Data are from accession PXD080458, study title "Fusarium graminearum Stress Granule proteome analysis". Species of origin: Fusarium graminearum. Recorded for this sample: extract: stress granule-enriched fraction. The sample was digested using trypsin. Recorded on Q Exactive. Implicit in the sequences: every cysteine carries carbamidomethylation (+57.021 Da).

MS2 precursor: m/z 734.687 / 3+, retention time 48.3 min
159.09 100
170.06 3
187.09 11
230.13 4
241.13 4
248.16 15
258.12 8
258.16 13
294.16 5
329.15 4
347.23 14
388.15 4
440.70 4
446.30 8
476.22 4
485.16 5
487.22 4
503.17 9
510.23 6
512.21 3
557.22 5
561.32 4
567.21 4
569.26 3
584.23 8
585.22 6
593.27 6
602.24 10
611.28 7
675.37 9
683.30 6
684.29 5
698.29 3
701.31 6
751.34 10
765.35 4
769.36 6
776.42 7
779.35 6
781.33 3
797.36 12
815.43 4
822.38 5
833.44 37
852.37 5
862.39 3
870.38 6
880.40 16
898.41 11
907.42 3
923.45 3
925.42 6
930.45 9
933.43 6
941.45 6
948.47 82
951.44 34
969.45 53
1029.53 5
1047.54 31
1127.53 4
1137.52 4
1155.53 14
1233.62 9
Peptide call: VGHTDTWTAWVDGTNDVVTK (99%)
Modified residues: none
Formula: C97H144N26O33
Calculated monoisotopic mass: 2201.0389 Da
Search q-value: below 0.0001
Observed mass: 2201.039 Da
Residues the ladder does not order: V1-H3, T4-D5, T19-K20
Ion assignments:
159.09 100 W immonium
170.06 3 ?
187.09 11 ?
230.13 4 internal AW-CO
241.13 4 ?
248.16 15 y2
258.12 8 internal AW
258.16 13 ?
294.16 5 b3
329.15 4 internal NDV
347.23 14 y3
388.15 4 internal DGTN
440.70 4 b8-H2O 2+
446.30 8 y4
476.22 4 b9-H2O 2+
485.16 5 ?
487.22 4 ?
503.17 9 ?
510.23 6 b5
512.21 3 ?
557.22 5 ?
561.32 4 y5
567.21 4 ?
569.26 3 b10-H2O 2+
584.23 8 ?
585.22 6 ?
593.27 6 b6-H2O
602.24 10 ?
611.28 7 b6
675.37 9 y6
683.30 6 ?
684.29 5 ?
698.29 3 ?
701.31 6 ?
751.34 10 ?
765.35 4 ?
769.36 6 ?
776.42 7 y7
779.35 6 b7-H2O
781.33 3 ?
797.36 12 b7
815.43 4 y8-H2O
822.38 5 ?
833.44 37 y8
852.37 5 ?
862.39 3 ?
870.38 6 ?
880.40 16 b8-H2O
898.41 11 b8
907.42 3 ?
923.45 3 ?
925.42 6 ?
930.45 9 y9-H2O
933.43 6 ?
941.45 6 a9
948.47 82 y9
951.44 34 b9-H2O
969.45 53 b9
1029.53 5 y10-H2O
1047.54 31 y10
1127.53 4 a10
1137.52 4 b10-H2O
1155.53 14 b10
1233.62 9 y11